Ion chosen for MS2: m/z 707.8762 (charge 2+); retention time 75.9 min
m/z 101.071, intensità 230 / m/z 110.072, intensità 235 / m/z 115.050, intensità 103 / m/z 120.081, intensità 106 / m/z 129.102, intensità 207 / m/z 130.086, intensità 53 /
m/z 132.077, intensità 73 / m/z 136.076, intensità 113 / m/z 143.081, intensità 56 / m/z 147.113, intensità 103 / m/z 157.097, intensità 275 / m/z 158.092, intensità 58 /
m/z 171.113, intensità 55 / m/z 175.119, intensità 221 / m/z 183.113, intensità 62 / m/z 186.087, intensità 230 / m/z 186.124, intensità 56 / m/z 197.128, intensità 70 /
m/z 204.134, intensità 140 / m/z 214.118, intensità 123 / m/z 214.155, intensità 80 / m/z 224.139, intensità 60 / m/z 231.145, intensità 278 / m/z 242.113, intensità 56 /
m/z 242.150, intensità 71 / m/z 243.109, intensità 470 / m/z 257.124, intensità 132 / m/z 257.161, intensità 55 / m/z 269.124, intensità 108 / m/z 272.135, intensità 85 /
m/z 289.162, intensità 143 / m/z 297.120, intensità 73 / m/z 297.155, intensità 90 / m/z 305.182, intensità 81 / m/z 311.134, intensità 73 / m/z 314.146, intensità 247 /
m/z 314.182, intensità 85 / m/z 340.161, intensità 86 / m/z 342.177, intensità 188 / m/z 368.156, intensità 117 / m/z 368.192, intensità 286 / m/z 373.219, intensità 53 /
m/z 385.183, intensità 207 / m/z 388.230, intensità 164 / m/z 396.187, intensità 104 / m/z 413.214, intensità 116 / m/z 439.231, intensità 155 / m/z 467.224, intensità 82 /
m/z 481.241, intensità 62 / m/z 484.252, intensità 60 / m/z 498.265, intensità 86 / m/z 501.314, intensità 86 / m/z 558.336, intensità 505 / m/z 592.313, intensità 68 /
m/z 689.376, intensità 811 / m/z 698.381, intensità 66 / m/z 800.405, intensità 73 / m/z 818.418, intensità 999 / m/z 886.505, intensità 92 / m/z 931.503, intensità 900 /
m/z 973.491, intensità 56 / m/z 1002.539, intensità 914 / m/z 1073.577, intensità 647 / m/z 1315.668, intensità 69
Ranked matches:
* VGGQAALEMGLVNR: confident
Mods: none
Monoisotopic mass: 1413.7398 Da
Error: -1.4 ppm
Matched intensity: 73%
Bonds covered: 13 of 13
Protein match: Enoyl CoA hydratase domain containing 2 (echdc2, A0A8P4GA63)
Protein positions: 215-228
Observed mass: 1413.738 Da
Peak annotations: 175.12 = y1 +R | 289.16 = y2 +N | 388.23 = y3 +V | 501.31 = y4 +L | 558.34 = y5 +G | 689.38 = y6 +M | 818.42 = y7 +E | 931.50 = y8 +L | 1002.54 = y9 +A | 1073.58 = y10 +A | 1315.67 = y13 +GGQ | 157.10 = b2 +VG | 214.12 = b3 +G | 342.18 = b4 +Q | 413.21 = b5 +A | 484.25 = b6 +A | 158.09 = y1-NH3 | 272.14 = y2-NH3 | 800.41 = y7-H2O | 592.31 = y11-H2O^2 | 396.19 = b5-NH3 | 467.22 = b6-NH3 | 129.10 = a2 | 186.12 = a3 | 314.18 = a4 | 115.05 = int GG | 143.08 = int AA | 171.11 = int GL | 186.09 = int GQ | 243.11 = int GGQ | 257.12 = int GQA | 314.15 = int GGQA | 101.07 = Imm-Q

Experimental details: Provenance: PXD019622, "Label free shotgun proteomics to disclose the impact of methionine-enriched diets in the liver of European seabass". Organism of origin: Dicentrarchus labrax. Recorded for this sample: material: liver; time: 85 days of feeding. Proteolysis was carried out with trypsin. Mass spectrometer: Q Exactive.